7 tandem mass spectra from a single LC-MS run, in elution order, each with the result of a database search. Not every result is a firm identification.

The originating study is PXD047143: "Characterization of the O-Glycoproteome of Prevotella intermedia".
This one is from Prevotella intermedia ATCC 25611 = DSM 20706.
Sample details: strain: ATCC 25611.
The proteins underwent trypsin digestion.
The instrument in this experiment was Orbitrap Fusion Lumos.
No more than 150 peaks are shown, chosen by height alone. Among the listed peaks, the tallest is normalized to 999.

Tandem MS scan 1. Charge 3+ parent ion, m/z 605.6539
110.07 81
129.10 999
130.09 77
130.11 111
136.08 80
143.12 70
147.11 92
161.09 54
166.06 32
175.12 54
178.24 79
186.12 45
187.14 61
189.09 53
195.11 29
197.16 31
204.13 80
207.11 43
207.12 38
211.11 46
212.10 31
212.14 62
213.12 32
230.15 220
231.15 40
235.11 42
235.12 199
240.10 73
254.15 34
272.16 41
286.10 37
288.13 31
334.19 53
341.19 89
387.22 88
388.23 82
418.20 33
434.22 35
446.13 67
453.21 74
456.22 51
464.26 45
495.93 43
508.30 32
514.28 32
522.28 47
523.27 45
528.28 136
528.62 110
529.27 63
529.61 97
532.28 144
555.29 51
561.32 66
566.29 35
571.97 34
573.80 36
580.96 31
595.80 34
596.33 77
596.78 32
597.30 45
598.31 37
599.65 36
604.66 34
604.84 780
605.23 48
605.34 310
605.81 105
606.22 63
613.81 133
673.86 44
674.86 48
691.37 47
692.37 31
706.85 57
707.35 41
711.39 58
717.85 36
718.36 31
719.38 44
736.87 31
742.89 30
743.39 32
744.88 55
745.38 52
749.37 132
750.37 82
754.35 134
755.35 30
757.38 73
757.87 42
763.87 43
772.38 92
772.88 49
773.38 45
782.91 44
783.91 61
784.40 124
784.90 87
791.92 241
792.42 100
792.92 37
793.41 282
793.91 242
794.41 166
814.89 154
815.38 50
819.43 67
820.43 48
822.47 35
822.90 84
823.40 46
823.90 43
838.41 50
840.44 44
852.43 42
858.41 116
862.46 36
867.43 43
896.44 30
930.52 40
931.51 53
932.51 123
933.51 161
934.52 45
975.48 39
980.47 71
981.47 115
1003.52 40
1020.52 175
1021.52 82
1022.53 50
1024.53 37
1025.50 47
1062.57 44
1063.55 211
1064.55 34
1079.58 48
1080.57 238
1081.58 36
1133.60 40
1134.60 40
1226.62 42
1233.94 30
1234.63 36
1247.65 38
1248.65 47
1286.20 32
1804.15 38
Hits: not identified

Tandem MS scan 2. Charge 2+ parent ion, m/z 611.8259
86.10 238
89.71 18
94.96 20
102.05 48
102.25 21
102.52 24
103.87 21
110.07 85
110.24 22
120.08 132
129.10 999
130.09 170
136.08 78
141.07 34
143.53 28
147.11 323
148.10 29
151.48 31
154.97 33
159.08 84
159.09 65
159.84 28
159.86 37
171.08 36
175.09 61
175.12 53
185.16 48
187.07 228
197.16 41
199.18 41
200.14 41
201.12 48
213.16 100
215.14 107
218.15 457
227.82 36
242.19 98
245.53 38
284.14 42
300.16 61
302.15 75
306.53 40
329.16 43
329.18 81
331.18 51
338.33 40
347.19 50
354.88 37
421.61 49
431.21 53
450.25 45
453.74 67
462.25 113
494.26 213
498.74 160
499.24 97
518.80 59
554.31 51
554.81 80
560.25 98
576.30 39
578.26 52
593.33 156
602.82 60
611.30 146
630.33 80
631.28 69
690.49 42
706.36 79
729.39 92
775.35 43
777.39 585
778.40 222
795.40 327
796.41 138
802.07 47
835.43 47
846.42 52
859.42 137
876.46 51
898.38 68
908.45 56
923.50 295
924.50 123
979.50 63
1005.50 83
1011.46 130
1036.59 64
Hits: not identified

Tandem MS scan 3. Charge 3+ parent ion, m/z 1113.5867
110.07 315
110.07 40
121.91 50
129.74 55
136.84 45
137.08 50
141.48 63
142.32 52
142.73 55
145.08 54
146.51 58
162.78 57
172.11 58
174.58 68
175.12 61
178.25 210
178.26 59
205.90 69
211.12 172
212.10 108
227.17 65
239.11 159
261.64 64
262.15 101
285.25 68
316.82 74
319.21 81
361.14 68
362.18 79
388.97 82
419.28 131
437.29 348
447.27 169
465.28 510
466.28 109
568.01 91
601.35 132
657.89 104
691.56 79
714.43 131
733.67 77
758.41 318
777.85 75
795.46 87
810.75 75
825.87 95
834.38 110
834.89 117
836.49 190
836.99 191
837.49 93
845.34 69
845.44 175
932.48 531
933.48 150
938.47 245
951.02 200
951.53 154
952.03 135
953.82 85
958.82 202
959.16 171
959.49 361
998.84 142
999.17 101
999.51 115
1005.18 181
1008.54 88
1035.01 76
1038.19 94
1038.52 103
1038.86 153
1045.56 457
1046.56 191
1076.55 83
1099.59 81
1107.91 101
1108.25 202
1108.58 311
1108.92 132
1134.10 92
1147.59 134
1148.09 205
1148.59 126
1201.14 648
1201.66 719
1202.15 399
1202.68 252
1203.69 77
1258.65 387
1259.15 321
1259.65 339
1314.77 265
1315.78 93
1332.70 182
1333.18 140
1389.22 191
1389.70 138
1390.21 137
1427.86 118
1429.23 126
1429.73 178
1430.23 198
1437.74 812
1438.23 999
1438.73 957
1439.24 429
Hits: no reliable match

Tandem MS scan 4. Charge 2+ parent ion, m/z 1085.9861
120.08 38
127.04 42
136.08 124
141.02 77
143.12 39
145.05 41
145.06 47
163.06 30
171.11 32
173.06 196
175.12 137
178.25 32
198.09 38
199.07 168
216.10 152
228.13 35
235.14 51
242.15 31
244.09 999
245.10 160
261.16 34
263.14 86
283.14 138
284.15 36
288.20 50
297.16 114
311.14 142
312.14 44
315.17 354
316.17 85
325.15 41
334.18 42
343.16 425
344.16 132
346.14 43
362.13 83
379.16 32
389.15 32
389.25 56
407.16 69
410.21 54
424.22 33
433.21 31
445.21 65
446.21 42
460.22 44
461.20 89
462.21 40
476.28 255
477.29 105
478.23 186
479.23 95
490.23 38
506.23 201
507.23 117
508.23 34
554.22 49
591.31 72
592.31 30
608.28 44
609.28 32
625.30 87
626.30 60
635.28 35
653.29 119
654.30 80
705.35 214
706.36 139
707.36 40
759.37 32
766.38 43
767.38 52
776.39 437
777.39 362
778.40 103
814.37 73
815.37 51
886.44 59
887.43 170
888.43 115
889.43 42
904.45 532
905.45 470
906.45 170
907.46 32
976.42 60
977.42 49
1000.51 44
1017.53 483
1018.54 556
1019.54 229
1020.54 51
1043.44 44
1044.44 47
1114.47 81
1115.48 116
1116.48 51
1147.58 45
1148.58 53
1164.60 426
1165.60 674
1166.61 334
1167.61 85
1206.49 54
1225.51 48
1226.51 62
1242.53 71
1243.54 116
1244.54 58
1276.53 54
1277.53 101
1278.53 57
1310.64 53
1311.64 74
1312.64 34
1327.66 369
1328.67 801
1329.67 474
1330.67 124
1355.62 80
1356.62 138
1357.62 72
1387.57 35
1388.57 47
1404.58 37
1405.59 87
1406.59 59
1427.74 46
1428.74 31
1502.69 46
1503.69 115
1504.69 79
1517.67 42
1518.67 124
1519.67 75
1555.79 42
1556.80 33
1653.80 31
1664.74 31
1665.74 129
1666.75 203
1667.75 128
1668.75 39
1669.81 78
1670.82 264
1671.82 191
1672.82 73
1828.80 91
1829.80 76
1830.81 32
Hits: unassigned

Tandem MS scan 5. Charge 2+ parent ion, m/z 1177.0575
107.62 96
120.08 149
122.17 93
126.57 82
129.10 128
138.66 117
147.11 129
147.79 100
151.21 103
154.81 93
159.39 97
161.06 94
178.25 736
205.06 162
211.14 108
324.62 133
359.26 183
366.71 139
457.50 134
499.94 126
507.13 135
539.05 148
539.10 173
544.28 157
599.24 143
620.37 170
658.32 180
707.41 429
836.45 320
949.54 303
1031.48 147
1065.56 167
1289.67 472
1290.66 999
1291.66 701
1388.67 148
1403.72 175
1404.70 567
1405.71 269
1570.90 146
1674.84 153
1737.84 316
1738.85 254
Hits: unidentified
Several fragments fit a peptide of similar m/z: GM[Oxidation]SNPLSM[Oxidation]VNPQDIESFNVLK, 2+, precursor 1176.56. Ions: 147.11 y1, 205.06 b2, 620.37 y5, 707.41 y6, 836.45 y7, 949.54 y8, 1289.67 y11, 1403.72 y12

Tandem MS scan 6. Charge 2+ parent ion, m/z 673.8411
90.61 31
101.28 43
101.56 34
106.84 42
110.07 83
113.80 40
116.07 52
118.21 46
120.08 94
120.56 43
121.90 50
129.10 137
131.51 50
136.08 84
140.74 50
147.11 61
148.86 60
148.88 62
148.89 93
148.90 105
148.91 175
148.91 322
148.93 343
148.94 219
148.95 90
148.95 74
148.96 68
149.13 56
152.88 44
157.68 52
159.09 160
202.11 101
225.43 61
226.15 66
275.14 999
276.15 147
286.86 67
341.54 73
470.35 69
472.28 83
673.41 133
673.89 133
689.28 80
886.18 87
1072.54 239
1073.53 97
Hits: not identified

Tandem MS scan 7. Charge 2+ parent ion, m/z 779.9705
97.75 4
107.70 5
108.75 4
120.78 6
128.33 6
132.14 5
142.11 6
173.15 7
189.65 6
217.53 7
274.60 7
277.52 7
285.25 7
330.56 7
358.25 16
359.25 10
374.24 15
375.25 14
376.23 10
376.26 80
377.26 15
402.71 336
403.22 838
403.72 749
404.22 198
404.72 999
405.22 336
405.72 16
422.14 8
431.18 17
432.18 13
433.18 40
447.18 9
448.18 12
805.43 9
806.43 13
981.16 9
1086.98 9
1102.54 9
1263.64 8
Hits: none found